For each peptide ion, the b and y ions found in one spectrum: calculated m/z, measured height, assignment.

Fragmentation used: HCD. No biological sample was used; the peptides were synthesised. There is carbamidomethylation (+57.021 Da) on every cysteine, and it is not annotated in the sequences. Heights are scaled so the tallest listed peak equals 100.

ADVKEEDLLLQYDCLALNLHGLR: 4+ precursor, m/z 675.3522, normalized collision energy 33
175.119 ... 31 = y1
187.071 ... 7 = b2
288.203 ... 4 = y2
345.224 ... 45 = y3
355.209 ... 5 = y6++
394.177 ... 5 = b7++
411.751 ... 9 = y7++
414.235 ... 5 = b4
447.269 ... 25 = y8++
450.719 ... 6 = b8++
482.283 ... 44 = y4
503.811 ... 12 = y9++
507.261 ... 5 = b9++
543.277 ... 11 = b5
583.827 ... 27 = y10++
595.367 ... 24 = y5
641.340 ... 46 = y11++
672.320 ... 11 = b6
709.410 ... 56 = y6
722.872 ... 71 = y12++
786.901 ... 36 = y13++
787.347 ... 57 = b7
822.494 ... 56 = y7
843.443 ... 35 = y14++
893.532 ... 68 = y8
899.985 ... 13 = y15++
900.431 ... 100 = b8
1006.616 ... 22 = y9
1013.515 ... 78 = b9
1126.599 ... 11 = b10
1166.646 ... 10 = y10
1281.673 ... 14 = y11

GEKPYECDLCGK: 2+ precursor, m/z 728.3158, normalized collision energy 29
147.113 ... 5 = y1
187.071 ... 6 = b2
204.134 ... 9 = y2
315.166 ... 5 = b3
364.165 ... 12 = y3
412.219 ... 2 = b4
477.249 ... 10 = y4
571.236 ... 17 = y9++
575.282 ... 2 = b5
592.276 ... 3 = y5
635.284 ... 37 = y10++
704.325 ... 3 = b6
752.307 ... 11 = y6
881.349 ... 10 = y7
979.383 ... 6 = b8
1044.412 ... 9 = y8
1092.467 ... 2 = b9
1141.465 ... 100 = y9

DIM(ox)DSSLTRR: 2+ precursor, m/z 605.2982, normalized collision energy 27
175.119 ... 13 = y1
229.118 ... 7 = b2
316.696 ... 1 = y5++
331.220 ... 1 = y2
360.212 ... 100 = y6++
376.154 ... 5 = b3
417.725 ... 4 = y7++
432.268 ... 1 = y3
491.181 ... 3 = b4
491.243 ... 8 = y8++
545.352 ... 1 = y4
547.785 ... 70 = y9++
578.213 ... 1 = b5
632.384 ... 2 = y5
719.416 ... 5 = y6
834.443 ... 2 = y7
981.478 ... 1 = y8
1035.478 ... 4 = b9

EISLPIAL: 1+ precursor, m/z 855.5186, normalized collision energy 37
132.102 ... 21 = y1
203.139 ... 46 = y2
243.134 ... 86 = b2
316.223 ... 20 = y3
330.166 ... 64 = b3
413.276 ... 100 = y4

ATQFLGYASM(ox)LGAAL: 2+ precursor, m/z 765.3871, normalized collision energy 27
132.102 ... 57 = y1
173.092 ... 8 = b2
203.139 ... 100 = y2
274.176 ... 11 = y3
301.151 ... 55 = b3
444.282 ... 24 = y5
448.219 ... 81 = b4
561.303 ... 54 = b5
591.317 ... 20 = y6
618.325 ... 43 = b6
678.349 ... 23 = y7
781.388 ... 48 = b7
852.425 ... 25 = b8
912.450 ... 11 = y9
939.457 ... 9 = b9
969.471 ... 28 = y10
1082.555 ... 13 = y11
1086.492 ... 21 = b10
1256.598 ... 11 = b12
1327.635 ... 14 = b13
1398.672 ... 9 = b14

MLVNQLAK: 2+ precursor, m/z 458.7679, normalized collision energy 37
147.113 ... 31 = y1
218.150 ... 39 = y2
245.132 ... 62 = b2
331.234 ... 47 = y3
458.243 ... 3 = b4
459.293 ... 20 = y4
573.336 ... 67 = y5
586.302 ... 2 = b5
672.404 ... 100 = y6
785.488 ... 32 = y7